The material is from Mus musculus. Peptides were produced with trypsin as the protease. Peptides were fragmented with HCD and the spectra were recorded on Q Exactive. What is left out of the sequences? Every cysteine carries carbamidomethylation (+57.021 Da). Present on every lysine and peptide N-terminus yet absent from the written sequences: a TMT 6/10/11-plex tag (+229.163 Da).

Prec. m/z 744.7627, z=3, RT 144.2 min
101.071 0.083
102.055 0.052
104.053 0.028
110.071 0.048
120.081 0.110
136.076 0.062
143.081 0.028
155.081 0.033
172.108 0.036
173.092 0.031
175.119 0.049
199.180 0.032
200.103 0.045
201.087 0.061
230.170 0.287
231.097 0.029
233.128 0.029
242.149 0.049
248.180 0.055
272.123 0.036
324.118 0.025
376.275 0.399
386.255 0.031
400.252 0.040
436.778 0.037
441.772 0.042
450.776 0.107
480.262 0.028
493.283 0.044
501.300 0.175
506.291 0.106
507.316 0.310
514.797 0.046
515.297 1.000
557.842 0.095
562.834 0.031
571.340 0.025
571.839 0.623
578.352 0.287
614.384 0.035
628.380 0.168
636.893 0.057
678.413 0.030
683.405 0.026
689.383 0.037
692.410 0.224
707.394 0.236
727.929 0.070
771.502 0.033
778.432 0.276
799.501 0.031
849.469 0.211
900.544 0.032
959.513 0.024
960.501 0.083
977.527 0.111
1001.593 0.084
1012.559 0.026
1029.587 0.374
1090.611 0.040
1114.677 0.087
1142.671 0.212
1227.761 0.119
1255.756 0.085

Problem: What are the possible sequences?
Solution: RVAGSVTELIQAAEAMK
Estimated confidence: almost certain

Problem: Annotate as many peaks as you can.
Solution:
101.071,imm. Q
102.055,imm. E
104.053,imm. M
143.081,internal-AA
172.108,internal-QA-28
173.092,internal-AE-28
200.103,internal-QA
201.087,internal-AE
230.170,intact tag
231.097,internal-TE
242.149,internal-IQ
272.123,internal-AAE
376.275,y1
400.252,b6(2+)
441.772,b7-18(2+)
450.776,b7(2+)
480.262,y7-18(2+)
506.291,b8-18(2+)
507.316,y2
515.297,b8(2+)
562.834,b9-18(2+)
571.839,b9(2+)
578.352,y3
628.380,b10(2+)
683.405,b5-17
689.383,y4-18
692.410,b11(2+)
707.394,y4
727.929,b12(2+)
771.502,a6
778.432,y5
799.501,b6
849.469,y6
900.544,b7
959.513,y7-18
960.501,y7-17
977.527,y7
1001.593,a8
1012.559,b8-17
1029.587,b8
1090.611,y8
1114.677,a9
1142.671,b9
1227.761,a10
1255.756,b10

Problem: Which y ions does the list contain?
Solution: y1, y2, y3, y4, y5, y6, y7 and y8.

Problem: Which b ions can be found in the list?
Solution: b6, b7, b8, b9, b10, b11 and b12.